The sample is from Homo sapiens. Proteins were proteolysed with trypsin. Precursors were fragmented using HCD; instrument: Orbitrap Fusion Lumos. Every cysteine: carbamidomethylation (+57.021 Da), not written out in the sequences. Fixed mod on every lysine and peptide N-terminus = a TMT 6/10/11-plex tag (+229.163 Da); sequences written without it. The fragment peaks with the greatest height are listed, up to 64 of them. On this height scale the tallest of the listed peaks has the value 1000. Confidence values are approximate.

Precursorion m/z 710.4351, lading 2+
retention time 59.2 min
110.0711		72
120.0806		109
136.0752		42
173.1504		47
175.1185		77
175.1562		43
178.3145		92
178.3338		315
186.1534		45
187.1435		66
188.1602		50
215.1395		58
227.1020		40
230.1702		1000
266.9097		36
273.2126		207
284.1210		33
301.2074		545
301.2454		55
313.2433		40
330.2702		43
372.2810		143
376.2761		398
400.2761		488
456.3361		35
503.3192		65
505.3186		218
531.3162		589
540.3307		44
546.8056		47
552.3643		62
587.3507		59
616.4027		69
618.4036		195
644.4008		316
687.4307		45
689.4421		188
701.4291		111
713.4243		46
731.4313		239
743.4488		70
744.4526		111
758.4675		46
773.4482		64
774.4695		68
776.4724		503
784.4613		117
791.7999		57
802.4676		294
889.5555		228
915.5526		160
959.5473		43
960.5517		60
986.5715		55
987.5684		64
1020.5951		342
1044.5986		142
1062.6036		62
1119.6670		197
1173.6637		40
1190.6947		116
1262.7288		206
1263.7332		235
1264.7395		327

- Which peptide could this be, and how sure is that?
  AVMISAIEK, probability 99%

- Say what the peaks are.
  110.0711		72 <?>
120.0806		109 <?>
136.0752		42 <?>
173.1504		47 <?>
175.1185		77 <?>
175.1562		43 <?>
178.3145		92 <?>
178.3338		315 <?>
186.1534		45 <?>
187.1435		66 <?>
188.1602		50 <?>
215.1395		58 <?>
227.1020		40 <?>
230.1702		1000 <tag ion>
266.9097		36 <?>
273.2126		207 <a1>
284.1210		33 <?>
301.2074		545 <b1>
301.2454		55 <?>
313.2433		40 <?>
330.2702		43 <?>
372.2810		143 <a2>
376.2761		398 <y1>
400.2761		488 <b2>
456.3361		35 <?>
503.3192		65 <a3>
505.3186		218 <y2>
531.3162		589 <b3>
540.3307		44 <?>
546.8056		47 <?>
552.3643		62 <?>
587.3507		59 <?>
616.4027		69 <a4>
618.4036		195 <y3>
644.4008		316 <b4>
687.4307		45 <?>
689.4421		188 <y4>
701.4291		111 <p-H2O^2>
713.4243		46 <b5-H2O>
731.4313		239 <b5>
743.4488		70 <?>
744.4526		111 <?>
758.4675		46 <y5-H2O>
773.4482		64 <?>
774.4695		68 <a6>
776.4724		503 <y5>
784.4613		117 <b6-H2O>
791.7999		57 <?>
802.4676		294 <b6>
889.5555		228 <y6>
915.5526		160 <b7>
959.5473		43 <?>
960.5517		60 <?>
986.5715		55 <?>
987.5684		64 <?>
1020.5951		342 <y7>
1044.5986		142 <b8>
1062.6036		62 <?>
1119.6670		197 <y8>
1173.6637		40 <?>
1190.6947		116 <?>
1262.7288		206 <?>
1263.7332		235 <?>
1264.7395		327 <?>

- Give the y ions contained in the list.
  y1, y2, y3, y4, y5, y6, y7 and y8.